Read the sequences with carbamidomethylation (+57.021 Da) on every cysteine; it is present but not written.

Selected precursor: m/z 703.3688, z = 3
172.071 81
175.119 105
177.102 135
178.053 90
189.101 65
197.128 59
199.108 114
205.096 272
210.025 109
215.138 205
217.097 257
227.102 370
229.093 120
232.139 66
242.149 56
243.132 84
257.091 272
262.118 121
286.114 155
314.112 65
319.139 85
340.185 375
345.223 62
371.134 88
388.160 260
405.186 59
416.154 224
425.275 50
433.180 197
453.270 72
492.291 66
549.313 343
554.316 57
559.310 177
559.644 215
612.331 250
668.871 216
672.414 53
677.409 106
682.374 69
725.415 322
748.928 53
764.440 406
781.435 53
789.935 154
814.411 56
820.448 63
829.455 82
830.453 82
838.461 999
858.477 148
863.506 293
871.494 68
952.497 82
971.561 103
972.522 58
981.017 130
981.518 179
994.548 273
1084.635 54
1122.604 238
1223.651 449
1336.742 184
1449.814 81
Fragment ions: 172.07 GN internal; 175.12 y1; 177.10 a2; 197.13 LT-H2O internal; 199.11 PE-CO internal; 205.10 b2; 215.14 LT internal; 227.10 PE internal; 229.09 GGN internal; 232.14 y2; 243.13 EL internal; 262.12 b3; 286.11 GGGN internal; 319.14 b4; 340.19 PEL internal; 345.22 y3; 405.19 a5; 416.15 b5-NH3; 433.18 b5; 453.27 PELL internal; 492.29 y4; 549.31 y5; 554.32 PELLT internal; 612.33 y11 2+; 668.87 y12 2+; 677.41 y6; 682.37 PELLTQ internal; 725.42 y13 2+; 764.44 y7; 789.94 y14 2+; 829.46 y15-H2O 2+; 838.46 y15 2+; 863.51 y8; 952.50 y18 2+; 981.02 y19 2+; 981.52 y19 2+ M+1; 994.55 y9; 1122.60 y10; 1223.65 y11; 1336.74 y12; 1449.81 y13
Plausible peptides:
1) FGGGNPELLTQMVSKGFLGR, probability 0.99
Formula: C94H150N26O27S | Precursor mass error: -1.8 ppm | Explained intensity: 76% | Bonds covered: 19 of 19 | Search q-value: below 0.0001 | Protein's organism: Homo sapiens | Measured neutral mass: 2107.085 Da

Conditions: Species listed for the study: Homo sapiens and Mus musculus. Proteins were proteolysed with trypsin. Recorded on Q Exactive.